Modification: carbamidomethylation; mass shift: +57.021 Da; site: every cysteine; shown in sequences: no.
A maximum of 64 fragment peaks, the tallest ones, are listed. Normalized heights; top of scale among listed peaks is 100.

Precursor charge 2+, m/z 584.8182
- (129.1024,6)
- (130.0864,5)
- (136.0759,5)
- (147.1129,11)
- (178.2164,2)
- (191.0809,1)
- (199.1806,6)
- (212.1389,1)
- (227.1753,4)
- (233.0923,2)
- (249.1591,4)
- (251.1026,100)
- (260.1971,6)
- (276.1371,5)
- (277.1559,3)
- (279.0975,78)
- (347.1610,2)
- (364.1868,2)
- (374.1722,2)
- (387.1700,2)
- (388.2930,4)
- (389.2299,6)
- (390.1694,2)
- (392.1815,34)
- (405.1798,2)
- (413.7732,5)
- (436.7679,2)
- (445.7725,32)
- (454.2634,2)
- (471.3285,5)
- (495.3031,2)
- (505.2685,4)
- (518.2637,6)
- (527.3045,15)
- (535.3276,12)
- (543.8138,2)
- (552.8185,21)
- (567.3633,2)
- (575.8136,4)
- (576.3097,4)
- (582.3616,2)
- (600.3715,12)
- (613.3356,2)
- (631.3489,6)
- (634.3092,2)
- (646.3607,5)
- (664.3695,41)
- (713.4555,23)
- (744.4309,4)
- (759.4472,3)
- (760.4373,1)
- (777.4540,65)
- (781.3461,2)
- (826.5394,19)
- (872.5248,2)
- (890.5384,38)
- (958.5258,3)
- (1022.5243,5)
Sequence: DYLLEM[Oxidation]KLK
Confidence: 0.99
Formula: C53H89N11O16S | Precursor error: +0.8 ppm | Explained intensity: 95% | Residues whose order the peaks leave open: none
Assignments:
y1 147.11
y2 260.20
y3 388.29
y4 535.33
y5 664.37
y6 777.45
y6 2+ 389.23
y7 890.54
y7 2+ 445.77
y8 2+ 527.30
b2 279.10
b3 392.18
b4 505.27
b5 634.31
b6 781.35
b8 1022.52
y1-H2O 129.10
y1-NH3 130.09
y4-CH4SO 471.33
y5-CH4SO 600.37
y5-H2O 646.36
y6-CH4SO 713.46
y6-H2O 759.45
y7-CH4SO 826.54
y7-H2O 872.52
y7-CH4SO 2+ 413.77
y7-H2O 2+ 436.77
y8-CH4SO 2+ 495.30
b3-H2O 374.17
b8-CH4SO 958.53
a2 251.10
a3 364.19
precursor-CH4SO 2+ 552.82
precursor-H2O 2+ 575.81
precursor-NH3 2+ 576.31
LL-CO internal 199.18
LL internal 227.18
YL-CO internal 249.16
M[Oxidation]K internal 276.14
YL internal 277.16
EM[Oxidation]K-H2O internal 387.17
LEM[Oxidation] internal 390.17
EM[Oxidation]K internal 405.18
LEM[Oxidation]K internal 518.26
imm. Y 136.08

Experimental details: Sample conditions: run type: standard; material: synthetic tryptic peptide pool. Fragmentation was carried out by HCD, with Orbitrap Fusion ETD as the instrument. No biological sample was used; the peptides were synthesised.